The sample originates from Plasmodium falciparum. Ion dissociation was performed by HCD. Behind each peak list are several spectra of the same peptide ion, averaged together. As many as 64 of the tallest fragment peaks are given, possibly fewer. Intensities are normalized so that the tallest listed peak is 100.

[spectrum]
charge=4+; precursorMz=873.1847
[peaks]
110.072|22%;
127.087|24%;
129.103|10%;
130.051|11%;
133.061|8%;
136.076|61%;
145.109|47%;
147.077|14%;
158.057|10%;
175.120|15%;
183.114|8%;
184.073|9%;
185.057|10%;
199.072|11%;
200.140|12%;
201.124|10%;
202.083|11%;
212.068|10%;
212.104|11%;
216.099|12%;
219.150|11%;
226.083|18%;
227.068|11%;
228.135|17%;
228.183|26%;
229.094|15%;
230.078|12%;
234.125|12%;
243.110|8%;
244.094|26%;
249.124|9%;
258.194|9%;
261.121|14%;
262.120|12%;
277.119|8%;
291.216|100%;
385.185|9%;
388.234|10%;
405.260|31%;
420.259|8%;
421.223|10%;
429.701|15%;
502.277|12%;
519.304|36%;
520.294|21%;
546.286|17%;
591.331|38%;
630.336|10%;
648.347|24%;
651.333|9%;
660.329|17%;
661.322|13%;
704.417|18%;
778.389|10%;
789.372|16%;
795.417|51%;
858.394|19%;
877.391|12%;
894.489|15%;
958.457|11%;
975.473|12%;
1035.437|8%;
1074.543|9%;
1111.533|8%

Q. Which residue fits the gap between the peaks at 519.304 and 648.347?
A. The spacing comes out at 129.043. That corresponds to glutamate (E), residue mass 129.043.

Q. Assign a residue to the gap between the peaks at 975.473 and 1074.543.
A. The step is 99.070; valine (V) has residue mass 99.068 and matches it.

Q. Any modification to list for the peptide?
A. Reportable modification: yes; an iTRAQ 4-plex tag on the N-terminus, carbamidomethylation on C2, an iTRAQ 4-plex tag on K13 and an iTRAQ 4-plex tag on K27.

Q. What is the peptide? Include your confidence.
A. (itraq4)-LC(cam)GANESVVISSK(itraq4)DDEDNLNFVFENNK(itraq4) (high)

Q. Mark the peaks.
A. {"whole tag": 145.109, "internal-GAN": 243.110, "b1": 258.194, "y1": 291.216, "y2-NH3": 388.234, "y2": 405.260, "y3-NH3": 502.277, "y3": 519.304, "b4": 546.286, "y4-H2O": 630.336, "y4": 648.347, "b5": 660.329, "b5 iso1": 661.322, "y5-NH3": 778.389, "b6": 789.372, "y5": 795.417, "b7-H2O": 858.394, "y6": 894.489, "b8": 975.473, "b9": 1074.543, "b18++": 1111.533}

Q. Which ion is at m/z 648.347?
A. The peak at m/z 648.347 is assigned to y4, which represents the last 4 residues (ENNK), charge 1+.

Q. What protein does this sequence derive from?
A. Proliferating cell nuclear antigen 1 (PCNA1, P61074), residues 81 to 107.